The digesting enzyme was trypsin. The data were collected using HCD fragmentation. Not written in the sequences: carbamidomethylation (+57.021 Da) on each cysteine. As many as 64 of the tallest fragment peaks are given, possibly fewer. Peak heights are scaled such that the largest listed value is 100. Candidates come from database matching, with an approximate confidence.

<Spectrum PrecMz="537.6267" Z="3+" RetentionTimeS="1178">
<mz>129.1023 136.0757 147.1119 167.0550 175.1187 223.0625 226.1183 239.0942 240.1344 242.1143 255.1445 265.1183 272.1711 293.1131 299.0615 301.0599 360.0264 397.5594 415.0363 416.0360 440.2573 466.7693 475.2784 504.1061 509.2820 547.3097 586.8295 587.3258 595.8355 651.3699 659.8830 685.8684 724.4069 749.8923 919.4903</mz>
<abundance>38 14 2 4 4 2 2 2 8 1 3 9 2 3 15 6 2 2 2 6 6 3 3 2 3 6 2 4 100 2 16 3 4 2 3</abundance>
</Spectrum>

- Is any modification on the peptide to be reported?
  No, nothing to report.

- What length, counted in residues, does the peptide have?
  Length: 14 residues.

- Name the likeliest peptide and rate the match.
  {"YEKPGSPPREVVPR": "99%"}

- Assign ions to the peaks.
  175.1187 -> y1; 272.1711 -> y2; 475.2784 -> y8^2+; 547.3097 -> y10^2+; 595.8355 -> y11^2+; 397.5594 -> y11^3+; 659.8830 -> y12^2+; 440.2573 -> y12^3+; 724.4069 -> y13^2+; 293.1131 -> b2; 255.1445 -> y2-NH3; 466.7693 -> y8-NH3^2+; 586.8295 -> y11-H2O^2+; 587.3258 -> y11-NH3^2+; 651.3699 -> y12-NH3^2+; 265.1183 -> a2; 242.1143 -> PGS internal; 136.0757 -> immonium Y